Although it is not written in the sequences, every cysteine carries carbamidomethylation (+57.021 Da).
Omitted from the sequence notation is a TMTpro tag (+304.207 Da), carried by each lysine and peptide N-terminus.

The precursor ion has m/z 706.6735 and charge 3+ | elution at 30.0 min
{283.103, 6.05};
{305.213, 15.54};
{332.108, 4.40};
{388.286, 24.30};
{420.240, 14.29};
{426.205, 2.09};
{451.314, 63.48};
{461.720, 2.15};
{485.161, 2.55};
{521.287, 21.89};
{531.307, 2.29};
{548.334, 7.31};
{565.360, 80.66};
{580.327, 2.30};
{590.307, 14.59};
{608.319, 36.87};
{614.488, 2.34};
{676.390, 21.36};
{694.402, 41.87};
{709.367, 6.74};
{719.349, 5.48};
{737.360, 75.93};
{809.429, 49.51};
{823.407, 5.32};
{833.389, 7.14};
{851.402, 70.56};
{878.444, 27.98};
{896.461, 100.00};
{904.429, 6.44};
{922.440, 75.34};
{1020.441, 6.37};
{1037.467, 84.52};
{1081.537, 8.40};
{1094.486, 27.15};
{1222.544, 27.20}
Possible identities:
1) DTSENADGQSDENK (high)
Modified residues: only the fixed ones | Formula: C72[13C]14H138N20[15N]4O37 | Mass error: -0.9 ppm | Explained intensity: 96% | Cleavages seen: 13 of 13 | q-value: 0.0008 | Protein: Matrin-3 (MATR3, P43243) | Protein positions: 757-770 | Species: Homo sapiens | Precursor neutral mass: 2116.999 Da
Peaks accounted for:
{283.103, 6.05} unknown;
{305.213, 15.54} tag ion;
{332.108, 4.40} internal-SDE;
{388.286, 24.30} unknown;
{420.240, 14.29} b1;
{426.205, 2.09} unknown;
{451.314, 63.48} y1;
{461.720, 2.15} unknown;
{485.161, 2.55} unknown;
{521.287, 21.89} b2;
{531.307, 2.29} unknown;
{548.334, 7.31} y2-17;
{565.360, 80.66} y2;
{580.327, 2.30} a3;
{590.307, 14.59} b3-18;
{608.319, 36.87} b3;
{614.488, 2.34} unknown;
{676.390, 21.36} y3-18;
{694.402, 41.87} y3;
{709.367, 6.74} a4;
{719.349, 5.48} b4-18;
{737.360, 75.93} b4;
{809.429, 49.51} y4;
{823.407, 5.32} a5;
{833.389, 7.14} b5-18;
{851.402, 70.56} b5;
{878.444, 27.98} y5-18;
{896.461, 100.00} y5;
{904.429, 6.44} b6-18;
{922.440, 75.34} b6;
{1020.441, 6.37} b7-17;
{1037.467, 84.52} b7;
{1081.537, 8.40} y7;
{1094.486, 27.15} b8;
{1222.544, 27.20} b9

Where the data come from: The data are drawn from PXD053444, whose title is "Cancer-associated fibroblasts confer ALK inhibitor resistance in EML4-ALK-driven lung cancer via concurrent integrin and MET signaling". The material is from Homo sapiens. Digestion protease: trypsin. Which instrument? Q Exactive.